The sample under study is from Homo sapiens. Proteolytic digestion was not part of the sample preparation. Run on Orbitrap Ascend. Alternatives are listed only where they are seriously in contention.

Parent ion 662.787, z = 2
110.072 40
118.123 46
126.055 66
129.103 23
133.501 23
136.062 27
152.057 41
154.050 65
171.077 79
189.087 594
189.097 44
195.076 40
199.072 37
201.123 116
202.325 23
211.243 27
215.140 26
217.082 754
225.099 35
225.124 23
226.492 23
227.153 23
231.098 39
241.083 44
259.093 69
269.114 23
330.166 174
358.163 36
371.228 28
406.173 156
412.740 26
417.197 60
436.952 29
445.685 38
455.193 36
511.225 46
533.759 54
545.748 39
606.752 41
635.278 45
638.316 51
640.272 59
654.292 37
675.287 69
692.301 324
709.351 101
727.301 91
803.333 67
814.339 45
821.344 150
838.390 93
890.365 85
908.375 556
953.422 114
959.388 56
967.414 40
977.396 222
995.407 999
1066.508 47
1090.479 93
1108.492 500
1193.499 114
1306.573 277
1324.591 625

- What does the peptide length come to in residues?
  It contains 12 residues.

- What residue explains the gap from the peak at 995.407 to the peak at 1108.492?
  A gap of 113.085 fits leucine or isoleucine (L/I), residue mass 113.084.

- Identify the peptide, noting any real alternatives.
  - SELSSEGTQHSY: near certain

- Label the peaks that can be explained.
  269.114 y2; 406.173 y3; 635.278 y5; 692.301 y6; 821.344 y7; 908.375 y8; 995.407 y9; 1108.492 y10; 217.082 b2; 330.166 b3; 417.197 b4; 803.333 y7-H2O; 890.365 y8-H2O; 445.685 y8-H2O^2; 977.396 y9-H2O; 1090.479 y10-H2O; 545.748 y10-H2O^2; 199.072 b2-H2O; 189.087 a2; 201.123 internal-LS; 225.099 internal-HS; 110.072 imm. H

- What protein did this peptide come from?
  Plastin-3 (PLS3, P13797), residues 110 to 121.

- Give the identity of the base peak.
  The peak at m/z 995.407 comes from y9, that is, the last 9 residues (SSEGTQHSY), charge 1+.

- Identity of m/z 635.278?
  m/z 635.278 corresponds to y5, i.e. the last 5 residues (TQHSY), charge 1+.